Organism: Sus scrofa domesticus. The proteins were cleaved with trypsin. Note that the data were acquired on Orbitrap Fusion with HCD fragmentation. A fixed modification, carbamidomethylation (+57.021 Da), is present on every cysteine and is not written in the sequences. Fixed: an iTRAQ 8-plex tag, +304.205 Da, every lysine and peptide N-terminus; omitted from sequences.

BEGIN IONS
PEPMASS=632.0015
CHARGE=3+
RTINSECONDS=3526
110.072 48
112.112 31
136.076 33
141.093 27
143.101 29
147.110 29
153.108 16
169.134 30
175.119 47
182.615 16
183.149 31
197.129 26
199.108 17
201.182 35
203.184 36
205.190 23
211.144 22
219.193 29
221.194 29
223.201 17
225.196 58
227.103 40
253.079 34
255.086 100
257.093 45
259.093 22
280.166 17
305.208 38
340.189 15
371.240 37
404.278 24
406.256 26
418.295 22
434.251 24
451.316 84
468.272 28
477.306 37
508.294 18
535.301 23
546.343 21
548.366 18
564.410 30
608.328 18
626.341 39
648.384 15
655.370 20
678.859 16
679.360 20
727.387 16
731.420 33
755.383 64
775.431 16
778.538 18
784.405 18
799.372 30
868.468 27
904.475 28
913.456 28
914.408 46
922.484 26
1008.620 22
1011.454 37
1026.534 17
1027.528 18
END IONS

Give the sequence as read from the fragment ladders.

A neutral mass of 1892.983 Da follows from the precursor at m/z 632.0015 with charge 3+.

Start at 19.018 (water plus a proton) and follow the y series from the C-terminus:
y1 175.119: +156.101 = R
y3 371.240: +196.121 = tentatively P + V, order unknown
y4 508.294: +137.054 = H
y5 655.370: +147.076 = F
y6 784.405: +129.035 = E
y7 913.456: +129.051 = E
y8 1026.534: +113.078 = L/I
Mass difference, last y ion to MH+: 867.46 = a gap, left open

b-ion ladder, read starting at the N-terminus, from a single proton (1.007):
b1 406.256: +405.249 = T with the terminal +304.21
b3 626.341: +220.085 = tentatively G + Y, order unknown
b4 755.383: +129.042 = E
b5 868.468: +113.085 = L/I

So far the sequence reads T<220.085>ELLEEFH<196.121>R, with masses in place of the unread parts. I and L are not distinguished.

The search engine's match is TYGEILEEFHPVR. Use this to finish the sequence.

220.085 = YG (calculated 220.085)
196.121 = PV (calculated 196.121)
Peptide mass: 1892.994 Da (calculated).

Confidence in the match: high
What each peak is: b4 755.383 | immonium H 110.072 | y1 175.119 | b3 626.341 | y3 371.240 | immonium Y 136.076 | y7 913.456 | b5 868.468 | b1 406.256 | y5 655.370 | y6 784.405 | b3-H2O 608.328 | y4 508.294 | y8 1026.534 | a4 727.387